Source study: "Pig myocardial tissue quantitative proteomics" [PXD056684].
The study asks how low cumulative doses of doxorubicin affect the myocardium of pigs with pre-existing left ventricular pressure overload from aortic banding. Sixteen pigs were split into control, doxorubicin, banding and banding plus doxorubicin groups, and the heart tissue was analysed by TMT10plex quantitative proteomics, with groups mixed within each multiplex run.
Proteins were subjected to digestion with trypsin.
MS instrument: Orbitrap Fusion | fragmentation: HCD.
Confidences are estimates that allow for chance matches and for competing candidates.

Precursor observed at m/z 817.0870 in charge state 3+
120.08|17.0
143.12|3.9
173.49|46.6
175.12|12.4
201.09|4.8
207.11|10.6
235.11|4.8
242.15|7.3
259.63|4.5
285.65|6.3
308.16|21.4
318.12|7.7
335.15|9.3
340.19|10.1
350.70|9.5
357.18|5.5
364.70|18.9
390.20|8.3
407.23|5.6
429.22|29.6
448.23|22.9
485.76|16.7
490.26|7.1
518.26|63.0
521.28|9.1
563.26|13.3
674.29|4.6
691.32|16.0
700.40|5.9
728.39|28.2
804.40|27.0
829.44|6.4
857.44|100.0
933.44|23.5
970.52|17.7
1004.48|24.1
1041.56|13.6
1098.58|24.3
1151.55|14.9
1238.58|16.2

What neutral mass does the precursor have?
The value is 2448.239 Da, the product of (m/z − 1.00728) and 3.

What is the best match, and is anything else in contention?
(tmt)-C(cam)QPLELAGLSFAELQDLC(cam)R
Probability correct: 0.99

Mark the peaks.
175.12	y1
335.15	y2
448.23	y3
563.26	y4
691.32	y5
804.40	y6
933.44	y7
1004.48	y8
1151.55	y9
1238.58	y10
390.20	b1
518.26	b2
728.39	b4
857.44	b5
970.52	b6
1041.56	b7
1098.58	b8
318.12	y2-NH3
674.29	y5-NH3
490.26	a2
700.40	a4
829.44	a5
201.09	int. AE
207.11	int. SF-CO
235.11	int. SF
242.15	int. LQ
340.19	int. PLE
357.18	int. LQD
120.08	immonium F

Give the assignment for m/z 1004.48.
m/z 1004.48, ion y8, the last 8 residues (AELQDLCR), charge 1+.

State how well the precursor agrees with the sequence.
The error is +1.9 ppm relative to the theoretical m/z of 817.0854.

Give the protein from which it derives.
Troponin I, cardiac muscle (TNNI3, A0A8D1N9E9), residues 143 to 161 (shared; other genes: 6).